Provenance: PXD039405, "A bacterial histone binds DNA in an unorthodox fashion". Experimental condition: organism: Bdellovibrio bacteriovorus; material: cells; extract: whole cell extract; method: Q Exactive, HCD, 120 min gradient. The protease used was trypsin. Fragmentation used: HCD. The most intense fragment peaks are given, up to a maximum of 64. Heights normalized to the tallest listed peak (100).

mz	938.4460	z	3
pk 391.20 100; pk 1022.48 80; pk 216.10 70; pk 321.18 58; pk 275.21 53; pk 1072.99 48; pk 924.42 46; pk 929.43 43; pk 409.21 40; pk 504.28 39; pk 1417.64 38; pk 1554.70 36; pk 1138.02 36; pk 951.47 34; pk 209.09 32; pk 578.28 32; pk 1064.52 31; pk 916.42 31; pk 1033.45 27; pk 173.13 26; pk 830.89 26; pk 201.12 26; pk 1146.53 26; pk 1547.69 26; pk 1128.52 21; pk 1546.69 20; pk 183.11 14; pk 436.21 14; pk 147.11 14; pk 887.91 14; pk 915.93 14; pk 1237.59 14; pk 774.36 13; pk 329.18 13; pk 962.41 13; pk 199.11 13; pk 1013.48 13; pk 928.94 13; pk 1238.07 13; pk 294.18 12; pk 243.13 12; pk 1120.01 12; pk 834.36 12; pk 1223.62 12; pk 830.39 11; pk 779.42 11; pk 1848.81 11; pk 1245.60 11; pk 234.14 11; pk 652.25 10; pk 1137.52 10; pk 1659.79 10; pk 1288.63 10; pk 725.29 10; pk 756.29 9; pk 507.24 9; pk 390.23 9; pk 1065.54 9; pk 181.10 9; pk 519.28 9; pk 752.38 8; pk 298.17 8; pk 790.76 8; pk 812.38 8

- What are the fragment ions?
  147.11 (y1+), 199.11 (a2+), 209.09 (b2-H2O+), 275.21 (y2+), 298.17 (internal-PIS), 390.23 (y3+), 409.21 (b4-H2O+), 519.28 (y4+), 752.38 (b7-H2O+), 779.42 (y6+), 924.42 (y16++), 951.47 (y8+), 1013.48 (y18-H2O++), 1022.48 (y18++), 1072.99 (y19++), 1128.52 (y20-H2O++), 1137.52 (y20++), 1237.59 (y22++), 1288.63 (y11+)

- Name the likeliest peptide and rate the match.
  1. EPISLETPVGEEEDSHLGDFIEDKK: confident

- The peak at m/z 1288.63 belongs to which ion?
  The ion at m/z 1288.63 is y11+, corresponding to the last 11 residues (SHLGDFIEDKK), charge 1+.